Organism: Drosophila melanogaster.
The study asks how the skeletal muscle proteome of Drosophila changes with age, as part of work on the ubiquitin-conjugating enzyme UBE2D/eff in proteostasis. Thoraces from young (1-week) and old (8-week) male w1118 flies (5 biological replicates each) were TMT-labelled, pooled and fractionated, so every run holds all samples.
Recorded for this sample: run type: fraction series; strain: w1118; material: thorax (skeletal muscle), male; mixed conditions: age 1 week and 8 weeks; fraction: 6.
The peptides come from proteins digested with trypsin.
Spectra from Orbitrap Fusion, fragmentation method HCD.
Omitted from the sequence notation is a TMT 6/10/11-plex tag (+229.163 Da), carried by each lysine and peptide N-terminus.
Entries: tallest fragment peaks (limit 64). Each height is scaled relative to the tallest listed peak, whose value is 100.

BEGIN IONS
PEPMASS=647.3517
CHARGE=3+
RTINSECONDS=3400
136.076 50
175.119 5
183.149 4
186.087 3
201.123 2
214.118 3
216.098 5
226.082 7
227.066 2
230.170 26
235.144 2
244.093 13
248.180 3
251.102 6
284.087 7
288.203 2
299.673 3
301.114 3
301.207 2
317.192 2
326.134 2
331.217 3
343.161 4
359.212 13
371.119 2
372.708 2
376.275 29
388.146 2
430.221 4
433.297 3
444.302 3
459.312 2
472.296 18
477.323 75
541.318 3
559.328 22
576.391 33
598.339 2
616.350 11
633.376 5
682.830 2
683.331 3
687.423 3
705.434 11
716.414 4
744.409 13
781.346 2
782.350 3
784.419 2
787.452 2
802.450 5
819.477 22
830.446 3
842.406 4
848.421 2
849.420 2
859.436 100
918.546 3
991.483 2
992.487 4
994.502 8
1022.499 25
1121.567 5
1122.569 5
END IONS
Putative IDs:
1. EISGQDYVNEVTK: 0.99
Modifications: only the fixed ones
Theoretical neutral mass: 1939.0304 Da
Precursor mass error: +1.5 ppm
Share of listed intensity explained: 85%
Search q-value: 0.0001
Observed mass: 1939.033 Da
Residues whose order the peaks leave open: none
Peaks accounted for: immonium Y at 136.076, internal GQ at 186.087, internal IS at 201.123, internal VN at 214.118, internal QD-CO at 216.098, intact tag at 230.170, internal QD at 244.093, internal GQD at 301.114, a1 at 331.217, internal VNE at 343.161, b1 at 359.212, y1 at 376.275, internal SGQD at 388.146, a2 at 444.302, y2-H2O at 459.312, b2 at 472.296, y2 at 477.323, b3 at 559.328, y3 at 576.391, b4-H2O at 598.339, b4 at 616.350, y4-H2O at 687.423, y4 at 705.434, a5 at 716.414, b5 at 744.409, y5-NH3 at 802.450, y5 at 819.477, b6-NH3 at 842.406, b6 at 859.436, y6 at 918.546, a7 at 994.502, b7 at 1022.499, b8 at 1121.567, b8 isotope at 1122.569